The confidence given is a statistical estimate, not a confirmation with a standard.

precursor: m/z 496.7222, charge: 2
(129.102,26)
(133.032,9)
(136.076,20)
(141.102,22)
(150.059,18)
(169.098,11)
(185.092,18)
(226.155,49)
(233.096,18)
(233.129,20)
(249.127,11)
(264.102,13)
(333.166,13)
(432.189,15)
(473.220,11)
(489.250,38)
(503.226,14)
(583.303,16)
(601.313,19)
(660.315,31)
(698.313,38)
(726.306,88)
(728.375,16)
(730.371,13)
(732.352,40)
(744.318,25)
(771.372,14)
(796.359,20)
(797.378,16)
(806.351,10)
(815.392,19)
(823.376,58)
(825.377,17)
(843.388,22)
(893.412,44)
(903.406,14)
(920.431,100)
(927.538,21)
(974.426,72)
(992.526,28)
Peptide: EMMKSHVM
Confidence: 0.99
Modified residues: none; Theoretical neutral mass: 991.4289 Da; Precursor error: +0.9 ppm; Matched intensity: 29%; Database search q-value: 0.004; Protein: DNA-binding protein Ikaros (IKZF1, Q13422); Residues: 304-311; Measured neutral mass: 991.430 Da
Peaks accounted for: 150.059 y(1); 249.127 y(2); 473.220 y(4); 601.313 y(5); 732.352 y(6); 744.318 b(6); 843.388 b(7); 583.303 y(5)-H2O; 726.306 b(6)-H2O; 825.377 b(7)-H2O; 233.096 a(2); 815.392 a(7)
Further peaks fit a co-eluting peptide: APYGNPKNM, 2+, precursor 496.24. Ions: 169.098 b(2); 264.102 y(2); 489.250 y(4); 503.226 b(5); 660.315 y(6); 728.375 b(7); 823.376 y(7); 920.431 y(8)

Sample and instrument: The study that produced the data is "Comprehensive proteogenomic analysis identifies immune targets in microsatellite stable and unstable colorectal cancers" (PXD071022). The sample was obtained from Homo sapiens. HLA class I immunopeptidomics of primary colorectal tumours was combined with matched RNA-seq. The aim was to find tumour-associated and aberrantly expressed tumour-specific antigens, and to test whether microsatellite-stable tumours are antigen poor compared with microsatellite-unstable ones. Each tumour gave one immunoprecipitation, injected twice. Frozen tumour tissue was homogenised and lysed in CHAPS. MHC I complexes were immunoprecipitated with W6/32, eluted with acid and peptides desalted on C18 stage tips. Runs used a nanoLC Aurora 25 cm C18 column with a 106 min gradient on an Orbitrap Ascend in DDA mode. The spectra come from peptides that were not subjected to protease digestion. For these measurements the instrument was Orbitrap Ascend.